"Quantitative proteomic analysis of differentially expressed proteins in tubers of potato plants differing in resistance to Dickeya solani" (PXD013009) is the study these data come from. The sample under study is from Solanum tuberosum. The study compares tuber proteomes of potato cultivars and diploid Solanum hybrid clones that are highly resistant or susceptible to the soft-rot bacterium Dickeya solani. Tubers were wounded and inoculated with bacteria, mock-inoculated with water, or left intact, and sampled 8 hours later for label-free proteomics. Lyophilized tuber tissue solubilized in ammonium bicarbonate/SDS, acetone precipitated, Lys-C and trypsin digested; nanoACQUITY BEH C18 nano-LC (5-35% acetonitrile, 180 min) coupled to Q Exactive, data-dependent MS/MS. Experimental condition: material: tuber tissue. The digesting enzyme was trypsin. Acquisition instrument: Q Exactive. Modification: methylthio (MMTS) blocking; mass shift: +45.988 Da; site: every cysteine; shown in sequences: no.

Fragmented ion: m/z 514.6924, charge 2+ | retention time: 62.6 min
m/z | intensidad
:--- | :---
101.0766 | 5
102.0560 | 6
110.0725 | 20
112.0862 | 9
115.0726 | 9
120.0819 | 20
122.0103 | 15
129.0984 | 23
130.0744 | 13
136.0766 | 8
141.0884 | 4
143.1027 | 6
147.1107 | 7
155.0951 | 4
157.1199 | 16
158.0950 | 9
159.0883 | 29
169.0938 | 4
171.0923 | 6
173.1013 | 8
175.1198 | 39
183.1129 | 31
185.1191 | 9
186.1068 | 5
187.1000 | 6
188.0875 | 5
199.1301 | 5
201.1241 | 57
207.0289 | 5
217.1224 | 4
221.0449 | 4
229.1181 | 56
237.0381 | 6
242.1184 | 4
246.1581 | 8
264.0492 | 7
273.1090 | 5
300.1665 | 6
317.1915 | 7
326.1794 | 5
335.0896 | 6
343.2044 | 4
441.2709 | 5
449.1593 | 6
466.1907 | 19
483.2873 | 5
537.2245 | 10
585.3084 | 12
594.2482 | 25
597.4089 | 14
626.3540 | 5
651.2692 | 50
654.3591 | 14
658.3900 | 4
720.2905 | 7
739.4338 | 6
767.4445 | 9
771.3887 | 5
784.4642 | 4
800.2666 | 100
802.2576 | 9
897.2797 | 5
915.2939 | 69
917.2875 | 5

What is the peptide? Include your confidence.
IDCGGACAAR
Assignment confidence: confident
Runners-up: none close

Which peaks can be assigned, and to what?
175.12: y1, 246.16: y2, 317.19: y3, 466.19: y4, 537.22: y5, 594.25: y6, 651.27: y7, 800.27: y8, 915.29: y9, 229.12: b2, 158.10: y1-NH3, 300.17: y3-NH3, 449.16: y4-NH3, 897.28: y9-H2O, 201.12: a2, 264.05: internal-CGG, 112.09: imm R-NH3

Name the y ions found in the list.
y1, y2, y3, y4, y5, y6, y7, y8 and y9.

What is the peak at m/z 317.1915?
m/z 317.1915 is identified as y3, representing the last 3 residues (AAR), charge 1+.

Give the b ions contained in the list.
b2.

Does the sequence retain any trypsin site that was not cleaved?
Zero.